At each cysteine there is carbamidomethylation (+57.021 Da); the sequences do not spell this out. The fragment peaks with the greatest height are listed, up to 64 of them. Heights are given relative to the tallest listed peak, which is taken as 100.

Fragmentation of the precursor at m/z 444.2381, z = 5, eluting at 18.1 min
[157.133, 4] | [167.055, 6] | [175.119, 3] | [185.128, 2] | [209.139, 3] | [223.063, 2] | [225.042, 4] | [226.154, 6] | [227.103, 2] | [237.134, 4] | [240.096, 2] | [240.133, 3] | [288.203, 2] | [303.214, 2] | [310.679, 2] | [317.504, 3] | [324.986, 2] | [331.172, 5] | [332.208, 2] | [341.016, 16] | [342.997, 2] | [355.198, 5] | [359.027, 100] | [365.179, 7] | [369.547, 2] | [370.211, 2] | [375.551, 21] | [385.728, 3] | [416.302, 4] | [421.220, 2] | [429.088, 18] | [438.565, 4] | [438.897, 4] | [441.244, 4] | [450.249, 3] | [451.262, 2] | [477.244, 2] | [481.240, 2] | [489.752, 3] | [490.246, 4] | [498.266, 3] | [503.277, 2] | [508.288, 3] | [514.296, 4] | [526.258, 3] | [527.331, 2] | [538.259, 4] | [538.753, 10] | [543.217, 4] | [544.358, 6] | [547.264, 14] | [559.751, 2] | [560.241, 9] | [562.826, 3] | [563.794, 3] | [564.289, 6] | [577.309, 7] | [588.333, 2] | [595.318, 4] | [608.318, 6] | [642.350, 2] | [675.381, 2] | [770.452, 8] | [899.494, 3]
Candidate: RRRGEEGHDPKEPEQLRK
Confidence in the match: high
Could also be: none
Modifications: none; Theoretical neutral mass: 2216.1523 Da; Error: +0.8 ppm; Cleavages seen: 9 of 17; Order not shown by the fragments: R1-G7, P13-E14, R17-K18
Peak identities: y2 +RK (303.21), y3 +L (416.30), y4 +Q (544.36), y6 +PE (770.45), y6++ (385.73), y7 +E (899.49), y7++ (450.25), y8++ +K (514.30), y9++ +P (562.83), y9+++ (375.55), b7++ (421.22), b8++ +H (489.75), b9++ +D (547.26), b9+++ (365.18), y4-NH3 (527.33), y7-H2O++ (441.24), b3-H2O++ (226.15), b8-NH3++ (481.24), b9-H2O++ (538.26), b9-NH3++ (538.75), int. PKE (355.20)

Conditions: Sample organism: Homo sapiens. Sample conditions: material: cultured cells; fraction: HILIC fraction 14. Protein cleavage by trypsin. Fragmentation technique: HCD.